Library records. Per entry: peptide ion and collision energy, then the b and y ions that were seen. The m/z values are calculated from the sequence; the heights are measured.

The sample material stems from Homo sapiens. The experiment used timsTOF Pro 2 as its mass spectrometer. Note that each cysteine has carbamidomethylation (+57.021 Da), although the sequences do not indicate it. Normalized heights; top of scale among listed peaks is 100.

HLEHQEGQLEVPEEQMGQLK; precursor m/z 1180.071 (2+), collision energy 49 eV
645.310   100.00 <b5>
833.419   88.67 <y7>
1059.514   56.74 <y9>
1158.582   63.13 <y10>
1201.560   47.51 <b10>

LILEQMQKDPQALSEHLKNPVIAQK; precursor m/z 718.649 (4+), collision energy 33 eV
227.175   64.55 <b2>
340.259   35.79 <b3>
346.208   49.46 <y3>
459.293   24.56 <y4>
469.302   21.40 <b4>
550.294   56.15 <b9^2>
638.872   49.12 <y11^2>
655.414   67.04 <y6>
662.850   85.25 <b11^2>
682.388   43.51 <y12^2>
728.401   47.36 <b6>
738.930   53.66 <y13^2>
769.457   17.54 <y7>
774.449   100.00 <y14^2>
798.427   45.97 <b14^2>
856.460   26.66 <b7>
887.005   43.16 <y16^2>
897.552   37.55 <y8>
944.518   74.02 <y17^2>
984.555   37.89 <b8>
1008.565   25.98 <y18^2>
1010.636   30.52 <y9>
1072.595   42.80 <y19^2>
1099.582   17.54 <b9>
1147.695   47.73 <y10>

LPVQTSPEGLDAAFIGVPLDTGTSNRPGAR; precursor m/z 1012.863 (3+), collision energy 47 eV
400.230   63.87 <y4>
508.765   86.47 <y10^2>
539.319   61.91 <b5>
626.351   42.58 <b6>
671.347   100.00 <y13^2>
1206.119   67.72 <y24^2>
1208.616   19.36 <b12>
1249.635   66.46 <y25^2>
1341.687   50.98 <y13>
1364.188   83.89 <y27^2>
1695.895   14.84 <b17>

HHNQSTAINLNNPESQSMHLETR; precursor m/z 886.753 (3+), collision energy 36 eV
275.125   64.75 <b2>
604.259   39.48 <b5>
714.830   79.98 <y12^2>
776.343   100.00 <b7>
785.871   51.07 <b14^2>
873.425   46.85 <y7>
885.415   91.06 <y15^2>
889.427   56.30 <b8>
893.417   76.86 <b16^2>
936.933   56.30 <b17^2>
1001.483   61.04 <y8>
1003.470   32.64 <b9>
1192.567   64.75 <y21^2>
1217.558   23.16 <y10>
1230.597   13.16 <b11>
1314.611   22.63 <y11>
1542.697   5.26 <y13>

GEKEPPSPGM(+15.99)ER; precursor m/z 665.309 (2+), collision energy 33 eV
315.166   88.53 <b3>
444.209   95.85 <b4>
822.399   100.00 <b8>
886.409   91.65 <y8>
1015.451   61.47 <y9>

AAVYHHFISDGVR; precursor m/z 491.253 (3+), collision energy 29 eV
271.640   100.00 <b5^2>
331.209   33.54 <y3>
446.236   38.60 <y4>
465.743   37.92 <y8^2>
533.268   36.91 <y5>
534.273   47.66 <y9^2>
542.272   35.57 <b5>
615.804   49.00 <y10^2>
646.352   35.23 <y6>
665.339   46.31 <y11^2>
793.420   29.20 <y7>
826.399   19.46 <b7>
930.479   24.16 <y8>

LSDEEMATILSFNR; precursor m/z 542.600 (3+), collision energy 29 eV
436.230   36.79 <y3>
445.193   34.13 <b4>
523.262   94.92 <y4>
574.235   21.07 <b5>
636.346   100.00 <y5>
705.276   21.34 <b6>
749.430   39.72 <y6>
776.313   36.25 <b7>
850.478   20.80 <y7>
877.361   25.34 <b8>
1052.556   35.21 <y9>

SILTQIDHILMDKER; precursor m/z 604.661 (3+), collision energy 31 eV
543.314   53.86 <b5>
547.283   36.74 <y4>
635.335   61.96 <y10^2>
678.324   8.97 <y5>
699.364   36.33 <y11^2>
749.888   82.03 <y12^2>
791.408   38.04 <y6>
806.430   100.00 <y13^2>

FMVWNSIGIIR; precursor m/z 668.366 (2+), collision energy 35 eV
279.116   63.82 <b2>
288.203   70.02 <y2>
378.185   29.52 <b3>
401.287   81.88 <y3>
458.309   45.70 <y4>
564.264   62.84 <b4>
571.393   46.19 <y5>
658.425   63.33 <y6>
765.339   71.44 <b6>
772.468   100.00 <y7>
935.444   25.71 <b8>
958.547   39.53 <y8>
1057.615   52.88 <y9>

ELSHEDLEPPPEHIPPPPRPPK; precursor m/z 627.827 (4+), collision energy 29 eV
394.742   63.13 <y7^2>
443.269   72.90 <y8^2>
477.214   100.00 <b8^2>
594.372   38.55 <y5>
691.425   80.08 <y6>
711.294   50.44 <b6>
729.914   46.61 <y13^2>
755.844   39.82 <b13^2>
778.441   56.79 <y14^2>
788.478   36.01 <y7>
824.378   34.33 <b7>
860.912   41.53 <b15^2>
885.531   52.54 <y8>
953.421   46.19 <b8>
998.615   28.81 <y9>

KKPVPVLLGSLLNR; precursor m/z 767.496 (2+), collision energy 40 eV
354.250   100.00 <b3>
453.318   73.05 <b4>
602.362   92.24 <y5>
659.383   48.85 <y6>
772.468   41.55 <y7>
885.552   46.12 <y8>
1081.673   63.48 <y10>
1180.741   41.55 <y11>
1277.794   53.42 <y12>
1359.872   16.89 <b13>

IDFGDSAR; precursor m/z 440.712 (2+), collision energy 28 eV
333.188   22.80 <y3>
448.215   33.69 <y4>
505.237   35.45 <y5>
635.267   31.23 <b6>
652.305   78.96 <y6>
767.332   100.00 <y7>

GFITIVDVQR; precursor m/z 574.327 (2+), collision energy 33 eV
402.246   24.73 <y3>
419.229   31.88 <b4>
517.273   28.42 <y4>
616.341   100.00 <y5>
631.381   23.65 <b6>
729.425   25.17 <y6>
830.473   59.86 <y7>
943.557   19.52 <y8>